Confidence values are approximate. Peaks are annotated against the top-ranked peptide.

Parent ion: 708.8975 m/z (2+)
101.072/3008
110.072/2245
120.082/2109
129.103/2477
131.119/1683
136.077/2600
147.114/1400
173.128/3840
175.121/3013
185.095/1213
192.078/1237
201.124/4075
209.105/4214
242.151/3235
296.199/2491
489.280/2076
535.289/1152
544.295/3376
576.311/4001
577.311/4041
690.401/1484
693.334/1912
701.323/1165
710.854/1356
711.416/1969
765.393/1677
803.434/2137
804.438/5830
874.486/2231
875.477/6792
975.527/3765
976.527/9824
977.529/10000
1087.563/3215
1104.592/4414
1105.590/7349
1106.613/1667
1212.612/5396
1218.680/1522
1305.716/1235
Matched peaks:
mz,ion
175.121,y1
489.280,y4
576.311,y5
803.434,y7
874.486,y8
975.527,y9
201.124,b2
296.199,b3-H2O
173.128,a2
101.072,Q immonium
ID: LSIQTANLSSLNR, 99%
Calculated monoisotopic mass: 1415.7732 Da; Precursor mass error: +5.1 ppm; Matched intensity: 24%; Cleavages seen: 7 of 12; From protein: Uncharacterized mitochondrial carrier YPR011C (YPR011C, Q12251); Protein's organism: Saccharomyces cerevisiae; Neutral mass: 1415.780 Da

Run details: Species of origin: Saccharomyces cerevisiae. Experimental condition: material: mitochondria; genotype: fmp40 deletion; method: Orbitrap Exploris 480, DDA positive mode. Protease: trypsin. Precursors were fragmented using HCD.